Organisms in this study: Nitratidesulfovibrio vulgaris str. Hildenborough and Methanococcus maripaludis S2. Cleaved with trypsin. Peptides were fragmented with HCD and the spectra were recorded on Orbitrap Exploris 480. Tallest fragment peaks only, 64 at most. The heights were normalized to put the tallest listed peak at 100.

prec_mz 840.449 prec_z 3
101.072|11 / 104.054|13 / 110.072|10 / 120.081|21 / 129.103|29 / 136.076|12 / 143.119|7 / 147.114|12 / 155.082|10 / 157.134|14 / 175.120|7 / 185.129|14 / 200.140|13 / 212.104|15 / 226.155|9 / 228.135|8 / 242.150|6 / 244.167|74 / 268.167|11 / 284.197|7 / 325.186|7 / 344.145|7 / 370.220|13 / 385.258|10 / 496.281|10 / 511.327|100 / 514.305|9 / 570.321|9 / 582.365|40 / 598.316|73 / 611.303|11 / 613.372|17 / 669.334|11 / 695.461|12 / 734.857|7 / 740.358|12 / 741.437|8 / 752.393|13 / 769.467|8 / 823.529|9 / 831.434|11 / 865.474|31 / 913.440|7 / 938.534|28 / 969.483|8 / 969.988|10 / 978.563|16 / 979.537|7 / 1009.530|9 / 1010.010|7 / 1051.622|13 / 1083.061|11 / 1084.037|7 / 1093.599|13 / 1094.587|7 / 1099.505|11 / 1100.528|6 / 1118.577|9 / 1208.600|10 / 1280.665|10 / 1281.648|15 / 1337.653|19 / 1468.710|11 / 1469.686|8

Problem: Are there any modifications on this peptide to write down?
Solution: No.

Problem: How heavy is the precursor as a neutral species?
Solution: Evaluating 3 × (m/z − 1.00728) gives 2518.325 Da.

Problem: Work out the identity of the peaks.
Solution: 101.072 = Imm-Q; 104.054 = Imm-M; 120.081 = b2-NH3(2+); 129.103 = y1-H2O; 147.114 = y1; 155.082 = internal-PG; 157.134 = internal-LA-CO; 185.129 = internal-LA; 212.104 = internal-NP; 226.155 = y2-H2O; 242.150 = internal-QL; 244.167 = y2; 268.167 = internal-PGL; 284.197 = internal-GLL; 344.145 = internal-LDD; 370.220 = b3; 496.281 = internal-PGLLD; 511.327 = y5; 570.321 = a5; 582.365 = y6; 598.316 = b5; 611.303 = internal-PGLLDD; 669.334 = b12(2+); 734.857 = b13(2+); 752.393 = b7; 865.474 = b8; 938.534 = y9; 969.483 = b17(2+); 969.988 = b17(2+)+i; 978.563 = b9; 1051.622 = y10; 1093.599 = b10; 1337.653 = b12; 1468.710 = b13

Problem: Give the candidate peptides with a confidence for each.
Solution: RVNPMPGLLDDEMLDQLAPGLPK
Conf.: probable
Close rivals: none in contention